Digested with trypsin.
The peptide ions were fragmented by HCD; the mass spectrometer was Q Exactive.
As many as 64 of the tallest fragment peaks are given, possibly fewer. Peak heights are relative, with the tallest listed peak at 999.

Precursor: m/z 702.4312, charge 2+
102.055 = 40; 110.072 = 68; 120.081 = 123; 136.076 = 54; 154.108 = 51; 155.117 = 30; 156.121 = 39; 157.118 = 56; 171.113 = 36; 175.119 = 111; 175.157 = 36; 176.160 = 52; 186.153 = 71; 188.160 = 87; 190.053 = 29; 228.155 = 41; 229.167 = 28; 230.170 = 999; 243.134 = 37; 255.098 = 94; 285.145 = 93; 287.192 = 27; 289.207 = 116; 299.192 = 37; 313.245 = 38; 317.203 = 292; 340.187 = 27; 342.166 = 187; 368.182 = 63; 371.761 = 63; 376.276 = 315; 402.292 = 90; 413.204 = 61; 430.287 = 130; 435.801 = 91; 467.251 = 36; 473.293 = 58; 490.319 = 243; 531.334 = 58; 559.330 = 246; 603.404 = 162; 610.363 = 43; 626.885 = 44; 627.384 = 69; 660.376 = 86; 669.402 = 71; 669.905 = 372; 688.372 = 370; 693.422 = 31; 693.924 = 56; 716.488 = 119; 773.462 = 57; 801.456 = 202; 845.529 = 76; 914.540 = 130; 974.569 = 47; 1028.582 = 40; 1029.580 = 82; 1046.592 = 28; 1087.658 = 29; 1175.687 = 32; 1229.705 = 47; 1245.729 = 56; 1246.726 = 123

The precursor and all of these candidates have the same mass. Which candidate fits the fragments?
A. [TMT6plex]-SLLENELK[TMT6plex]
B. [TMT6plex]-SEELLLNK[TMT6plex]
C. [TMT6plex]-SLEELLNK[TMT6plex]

Option C: [TMT6plex]-SLEELLNK[TMT6plex].

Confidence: 99%
Matched peaks: 230.170 (tag ion) | 688.372 (b4+) | 376.276 (y1+) | 317.203 (b1+) | 559.330 (b3+) | 490.319 (y2+) | 801.456 (b5+) | 603.404 (y3+) | 430.287 (b2+) | 914.540 (b6+) | 716.488 (y4+) | 289.207 (a1+) | 402.292 (a2+) | 660.376 (a4+) | 845.529 (y5+) | 473.293 (y2-NH3+) | 531.334 (a3+) | 773.462 (a5+) | 974.569 (y6+) | 1028.582 (b7+) | 102.055 (immonium E) | 243.134 (int(LE)) | 693.422 (precursor-H2O++) | 1087.658 (y7+)